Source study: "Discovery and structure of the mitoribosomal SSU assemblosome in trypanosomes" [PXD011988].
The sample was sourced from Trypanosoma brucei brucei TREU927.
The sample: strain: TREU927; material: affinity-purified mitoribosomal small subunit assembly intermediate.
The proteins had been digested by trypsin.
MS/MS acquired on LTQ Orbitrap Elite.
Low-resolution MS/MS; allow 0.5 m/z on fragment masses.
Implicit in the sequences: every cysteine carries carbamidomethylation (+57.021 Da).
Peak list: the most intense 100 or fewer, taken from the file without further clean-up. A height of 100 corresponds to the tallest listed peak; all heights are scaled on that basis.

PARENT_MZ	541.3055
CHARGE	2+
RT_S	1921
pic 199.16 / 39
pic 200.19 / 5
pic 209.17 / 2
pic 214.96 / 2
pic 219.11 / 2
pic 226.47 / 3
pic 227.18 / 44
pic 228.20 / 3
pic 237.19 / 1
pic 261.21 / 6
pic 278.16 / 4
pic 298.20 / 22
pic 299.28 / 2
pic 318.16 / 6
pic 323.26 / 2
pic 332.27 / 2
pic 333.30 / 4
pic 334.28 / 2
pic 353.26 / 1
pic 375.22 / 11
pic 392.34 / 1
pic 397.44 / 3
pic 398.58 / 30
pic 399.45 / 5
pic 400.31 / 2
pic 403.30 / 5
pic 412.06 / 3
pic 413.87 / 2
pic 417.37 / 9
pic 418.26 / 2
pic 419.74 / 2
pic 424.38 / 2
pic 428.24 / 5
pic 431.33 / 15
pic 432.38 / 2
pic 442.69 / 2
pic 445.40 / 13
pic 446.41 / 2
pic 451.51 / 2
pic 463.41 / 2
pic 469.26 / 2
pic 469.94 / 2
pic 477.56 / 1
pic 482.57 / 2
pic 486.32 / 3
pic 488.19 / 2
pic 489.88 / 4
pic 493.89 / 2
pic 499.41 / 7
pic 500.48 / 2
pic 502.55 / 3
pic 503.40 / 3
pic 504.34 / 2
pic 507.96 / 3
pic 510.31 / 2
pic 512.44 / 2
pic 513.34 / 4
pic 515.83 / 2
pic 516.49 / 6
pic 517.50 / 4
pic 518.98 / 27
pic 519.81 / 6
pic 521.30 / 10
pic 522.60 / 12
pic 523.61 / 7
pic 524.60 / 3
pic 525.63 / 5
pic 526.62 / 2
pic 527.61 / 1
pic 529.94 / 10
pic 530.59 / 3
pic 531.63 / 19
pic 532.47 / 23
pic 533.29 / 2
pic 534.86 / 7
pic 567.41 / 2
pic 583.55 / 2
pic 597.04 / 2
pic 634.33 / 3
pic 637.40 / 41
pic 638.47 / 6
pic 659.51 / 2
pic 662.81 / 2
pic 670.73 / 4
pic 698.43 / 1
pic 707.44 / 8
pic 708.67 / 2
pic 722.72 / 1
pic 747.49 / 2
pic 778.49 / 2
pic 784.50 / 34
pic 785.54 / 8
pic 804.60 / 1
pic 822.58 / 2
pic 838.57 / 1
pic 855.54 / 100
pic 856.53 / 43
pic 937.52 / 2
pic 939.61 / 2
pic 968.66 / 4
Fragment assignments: y2 +NK at 261.21, y3 +N at 375.22, y5 +VY at 637.40, y6 +F at 784.50, y7 +A at 855.54, y8 +L at 968.66, b2 +IL at 227.18, b3 +A at 298.20, b4 +F at 445.40, b6 +VY at 707.44, y4-NH3 at 521.30, a2 at 199.16, a4 at 417.37, precursor-H2O^2 at 532.47, b4 13C at 446.41, y5 13C at 638.47, y6 13C at 785.54, y7 13C at 856.53
Suggested sequence: ILAFVYNNK
Estimated confidence: 0.99
Monoisotopic mass: 1080.5968 Da | Precursor error: -0.3 ppm | Matched intensity: 57% | Cleavages seen: 6 of 8 | Protein match: Uncharacterized protein (Tb07.22O10.790, Q57XL2) | Residues whose order the peaks leave open: V5-Y6, N8-K9